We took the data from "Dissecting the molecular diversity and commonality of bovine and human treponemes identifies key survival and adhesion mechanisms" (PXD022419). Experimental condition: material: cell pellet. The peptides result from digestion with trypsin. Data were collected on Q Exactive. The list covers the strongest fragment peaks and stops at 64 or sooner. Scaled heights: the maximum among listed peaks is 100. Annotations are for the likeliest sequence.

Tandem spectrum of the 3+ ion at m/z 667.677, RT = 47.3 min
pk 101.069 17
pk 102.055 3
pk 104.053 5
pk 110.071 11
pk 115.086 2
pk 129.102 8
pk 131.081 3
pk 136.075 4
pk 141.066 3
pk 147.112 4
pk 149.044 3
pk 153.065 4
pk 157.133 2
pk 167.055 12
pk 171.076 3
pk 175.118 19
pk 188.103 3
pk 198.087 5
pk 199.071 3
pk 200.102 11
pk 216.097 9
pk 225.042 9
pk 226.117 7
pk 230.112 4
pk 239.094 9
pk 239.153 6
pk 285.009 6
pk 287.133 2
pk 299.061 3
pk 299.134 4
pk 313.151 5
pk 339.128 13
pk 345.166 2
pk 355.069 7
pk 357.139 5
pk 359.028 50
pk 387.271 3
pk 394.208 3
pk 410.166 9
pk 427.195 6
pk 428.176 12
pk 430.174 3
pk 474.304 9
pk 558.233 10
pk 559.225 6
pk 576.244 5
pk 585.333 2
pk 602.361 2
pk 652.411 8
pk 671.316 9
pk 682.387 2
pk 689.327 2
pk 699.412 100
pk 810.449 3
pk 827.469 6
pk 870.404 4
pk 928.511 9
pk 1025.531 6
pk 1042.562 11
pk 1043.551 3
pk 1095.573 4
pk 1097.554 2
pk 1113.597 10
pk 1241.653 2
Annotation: 175.118 = y1 +R | 387.271 = y3 +VI | 474.304 = y4 +S | 602.361 = y5 +Q | 699.412 = y6 +P | 827.469 = y7 +Q | 928.511 = y8 +T | 1042.562 = y9 +N | 1113.597 = y10 +A | 1241.653 = y11 +Q | 216.097 = b2 +QS | 576.244 = b6 | 689.327 = b7 +L | 585.333 = y5-NH3 | 682.387 = y6-NH3 | 810.449 = y7-NH3 | 1025.531 = y9-NH3 | 198.087 = b2-H2O | 199.071 = b2-NH3 | 357.139 = b4-NH3 | 427.195 = b5-H2O | 428.176 = b5-NH3 | 558.233 = b6-H2O | 671.316 = b7-H2O | 870.404 = b9-H2O | 101.069 = a1 | 188.103 = a2 | 200.102 = int(AQ) | 226.117 = int(QP) | 230.112 = int(TQ) | 287.133 = int(ANT) | 313.151 = int(PQS) | 104.053 = imm(M)
First choice: QSGTAMLAQANTQPQSVIR, 99%
Share of listed intensity explained: 60% | Backbone bonds with an ion: 13 of 18 | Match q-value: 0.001 | Precursor neutral mass: 2000.009 Da | Termini: one end was not made by the enzyme | Residues whose order the peaks leave open: Q1-S2, G3-M6, V17-I18